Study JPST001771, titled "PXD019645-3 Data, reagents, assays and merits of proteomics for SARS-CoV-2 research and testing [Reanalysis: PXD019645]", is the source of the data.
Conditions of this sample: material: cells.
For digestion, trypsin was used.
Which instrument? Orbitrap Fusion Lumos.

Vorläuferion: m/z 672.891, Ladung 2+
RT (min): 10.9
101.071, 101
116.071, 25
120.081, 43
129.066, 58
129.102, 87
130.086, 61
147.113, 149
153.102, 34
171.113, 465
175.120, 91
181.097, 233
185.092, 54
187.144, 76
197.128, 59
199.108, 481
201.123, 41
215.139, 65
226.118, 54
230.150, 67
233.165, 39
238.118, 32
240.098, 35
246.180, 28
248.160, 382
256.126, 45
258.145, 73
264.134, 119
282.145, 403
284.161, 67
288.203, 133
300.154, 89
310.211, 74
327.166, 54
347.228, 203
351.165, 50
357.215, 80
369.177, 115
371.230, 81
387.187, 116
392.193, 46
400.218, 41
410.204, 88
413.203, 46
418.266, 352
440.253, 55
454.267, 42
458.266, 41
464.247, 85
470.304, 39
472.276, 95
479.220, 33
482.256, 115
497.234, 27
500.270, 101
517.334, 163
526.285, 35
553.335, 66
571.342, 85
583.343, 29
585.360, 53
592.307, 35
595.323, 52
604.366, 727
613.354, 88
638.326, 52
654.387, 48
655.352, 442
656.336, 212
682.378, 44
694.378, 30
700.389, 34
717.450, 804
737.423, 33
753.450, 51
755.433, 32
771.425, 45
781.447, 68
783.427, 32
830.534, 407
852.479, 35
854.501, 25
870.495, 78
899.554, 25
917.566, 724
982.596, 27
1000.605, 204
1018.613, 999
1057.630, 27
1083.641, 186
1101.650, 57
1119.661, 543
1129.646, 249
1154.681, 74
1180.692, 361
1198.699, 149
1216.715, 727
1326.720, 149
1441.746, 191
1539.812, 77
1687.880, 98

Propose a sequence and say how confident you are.
GAPTTSLISVAVTK (prob. 99%)

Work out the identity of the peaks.
ion	m/z
a2	101.071
b2	129.066
y1-H2O	129.102
y1-NH3	130.086
y1	147.113
int(VA)	171.113
int(PT-H2O)	181.097
int(PT)	199.108
int(SL)	201.123
b3	226.118
y2-H2O	230.150
y2	248.160
int(SVA)	258.145
int(PTT-H2O)	282.145
int(PTT)	300.154
b4	327.166
y3	347.228
int(SVAV)	357.215
int(ISVA)	371.230
int(PTTS)	387.187
b5-H2O	410.204
y4	418.266
b6-H2O	497.234
int(PTTSL)	500.270
y5	517.334
y6	604.366
int(PTTSLI)	613.354
y7	717.450
y8	830.534
y9-H2O	899.554
y9	917.566
y10-H2O	1000.605
y10	1018.613
y11-H2O	1101.650
y11	1119.661
y12-H2O	1198.699
y12	1216.715

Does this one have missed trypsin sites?
Missed sites: 0.

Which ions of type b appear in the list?
b2, b3 and b4.

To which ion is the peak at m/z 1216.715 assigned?
m/z 1216.715 is y12: the last 12 residues (PTTSLISVAVTK), charge 1+.

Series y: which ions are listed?
y1, y2, y3, y4, y5, y6, y7, y8, y9, y10, y11 and y12.